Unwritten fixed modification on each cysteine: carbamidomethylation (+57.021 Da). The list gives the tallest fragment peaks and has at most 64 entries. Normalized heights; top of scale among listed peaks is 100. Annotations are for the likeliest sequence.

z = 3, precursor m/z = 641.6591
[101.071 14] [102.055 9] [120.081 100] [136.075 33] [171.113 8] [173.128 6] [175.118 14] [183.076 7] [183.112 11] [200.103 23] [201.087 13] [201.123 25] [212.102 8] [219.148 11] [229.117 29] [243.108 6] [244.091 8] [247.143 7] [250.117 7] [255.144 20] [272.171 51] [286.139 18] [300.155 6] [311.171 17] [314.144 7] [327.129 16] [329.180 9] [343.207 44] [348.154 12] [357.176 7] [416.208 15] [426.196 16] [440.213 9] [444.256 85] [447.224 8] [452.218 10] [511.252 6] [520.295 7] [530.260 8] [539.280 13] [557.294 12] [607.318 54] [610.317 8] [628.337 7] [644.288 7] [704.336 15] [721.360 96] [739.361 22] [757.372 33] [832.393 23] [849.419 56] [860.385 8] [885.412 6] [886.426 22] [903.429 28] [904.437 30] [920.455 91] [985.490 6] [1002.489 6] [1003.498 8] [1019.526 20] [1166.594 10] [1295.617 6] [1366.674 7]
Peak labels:
| m/z | ion |
|---|---|
| 175.118 | y1+ |
| 272.171 | y2+ |
| 343.207 | y3+ |
| 444.256 | y4+ |
| 607.318 | y5+ |
| 721.360 | y6+ |
| 849.419 | y7+ |
| 920.455 | y8+ |
| 1019.526 | y9+ |
| 1166.594 | y10+ |
| 1366.674 | y12+ |
| 229.117 | b2+ |
| 286.139 | b3+ |
| 357.176 | b4+ |
| 557.294 | b6+ |
| 757.372 | b8+ |
| 904.437 | b9+ |
| 1003.498 | b10+ |
| 255.144 | y2-NH3+ |
| 704.336 | y6-NH3+ |
| 832.393 | y7-NH3+ |
| 416.208 | y7-H2O++ |
| 903.429 | y8-NH3+ |
| 452.218 | y8-NH3++ |
| 1002.489 | y9-NH3+ |
| 440.213 | b5-H2O+ |
| 539.280 | b6-H2O+ |
| 610.317 | b7-H2O+ |
| 739.361 | b8-H2O+ |
| 886.426 | b9-H2O+ |
| 985.490 | b10-H2O+ |
| 201.123 | a2+ |
| 329.180 | a4+ |
| 171.113 | internal VA |
| 183.076 | internal AE-H2O |
| 200.103 | internal AQ |
| 201.087 | internal AE |
| 219.148 | internal FV-CO |
| 243.108 | internal QN |
| 244.091 | internal DGA |
| 247.143 | internal FV |
| 300.155 | internal VAE |
| 314.144 | internal AQN |
| 348.154 | internal AEF |
| 447.224 | internal VAEF |
| 101.071 | immonium Q |
| 102.055 | immonium E |
| 120.081 | immonium F |
| 136.075 | immonium Y |
Proposed sequence: LDGATVAEFVAQNYTAPR [high]
Modified residues: none; Elemental formula: C85H131N23O28; Organism: Marchantia polymorpha; Residues the ladder does not order: L1-D2, T5-V6, A7-E8

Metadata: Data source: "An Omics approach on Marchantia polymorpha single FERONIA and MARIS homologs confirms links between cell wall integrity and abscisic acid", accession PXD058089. Taxonomy: Marchantia polymorpha. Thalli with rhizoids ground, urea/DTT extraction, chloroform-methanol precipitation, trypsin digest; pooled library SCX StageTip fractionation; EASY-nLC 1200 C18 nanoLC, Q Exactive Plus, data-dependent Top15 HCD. The sample: run type: fraction series; material: thallus with rhizoids; pooled conditions: Tak-1, Tak-2, Mpfer-1, Mpmri-1; extract: strong cation exchange fractionation; fraction: SCX fraction 6. The peptides result from digestion with trypsin. Recorded with HCD fragmentation (instrument: Q Exactive Plus).